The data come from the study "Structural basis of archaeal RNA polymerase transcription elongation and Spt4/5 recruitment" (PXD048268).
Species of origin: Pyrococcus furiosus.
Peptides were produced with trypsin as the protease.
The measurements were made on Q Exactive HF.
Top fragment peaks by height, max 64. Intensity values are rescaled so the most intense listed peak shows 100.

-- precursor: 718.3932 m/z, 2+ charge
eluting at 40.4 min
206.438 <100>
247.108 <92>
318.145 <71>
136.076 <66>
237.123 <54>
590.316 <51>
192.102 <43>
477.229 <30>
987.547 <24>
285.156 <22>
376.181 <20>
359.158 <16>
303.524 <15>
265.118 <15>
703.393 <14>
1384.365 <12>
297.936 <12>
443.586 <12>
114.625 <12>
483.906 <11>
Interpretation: YTALGNLILTNDK
Certainty: 0.99
Formula: C64H106N16O21
Share of listed intensity explained: 69%
Backbone bonds with an ion: 6 of 12
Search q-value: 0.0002
Source protein: Translation initiation factor 6 (eif6, Q8U3S8)
Stretches of unproven order: Y1-T2, A3-L4, G5-L7, N11-K13
Annotated peaks: 136.076 = imm. Y | 237.123 = a2 | 247.108 = b2-18 | 265.118 = b2 | 285.156 = internal LGN | 318.145 = b3-18 | 359.158 = y3-17 | 376.181 = y3 | 477.229 = y4 | 590.316 = y5 | 703.393 = y6 | 987.547 = y9